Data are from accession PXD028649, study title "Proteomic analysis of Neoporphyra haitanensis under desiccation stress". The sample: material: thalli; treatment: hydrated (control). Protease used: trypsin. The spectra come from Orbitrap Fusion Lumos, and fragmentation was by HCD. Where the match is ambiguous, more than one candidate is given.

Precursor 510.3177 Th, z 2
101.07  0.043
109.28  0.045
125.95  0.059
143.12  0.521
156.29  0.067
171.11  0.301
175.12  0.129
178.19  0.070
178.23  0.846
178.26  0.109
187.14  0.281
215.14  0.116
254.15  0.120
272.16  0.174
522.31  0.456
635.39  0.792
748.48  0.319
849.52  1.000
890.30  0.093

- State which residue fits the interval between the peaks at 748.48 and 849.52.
  Difference 101.04, in line with threonine (T) (residue mass 101.05).

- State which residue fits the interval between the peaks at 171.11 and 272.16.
  The gap amounts to 101.05; the matching residue is threonine (T) at residue mass 101.05.

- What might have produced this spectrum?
  AVTLLSFLR - 99%

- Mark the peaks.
  - y1, 175.12
- y4, 522.31
- y5, 635.39
- y6, 748.48
- y7, 849.52
- b2, 171.11
- b3, 272.16
- b3-H2O, 254.15
- a2, 143.12
- int(TL-CO), 187.14
- int(TL), 215.14

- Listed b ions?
  b2 and b3.

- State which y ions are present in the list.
  y1, y4, y5, y6 and y7.

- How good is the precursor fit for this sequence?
  Using the theoretical m/z of 510.3160, one obtains an error of +3.3 ppm.

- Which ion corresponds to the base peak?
  m/z 849.52 is labelled y7, which refers to the last 7 residues (TLLSFLR), charge 1+.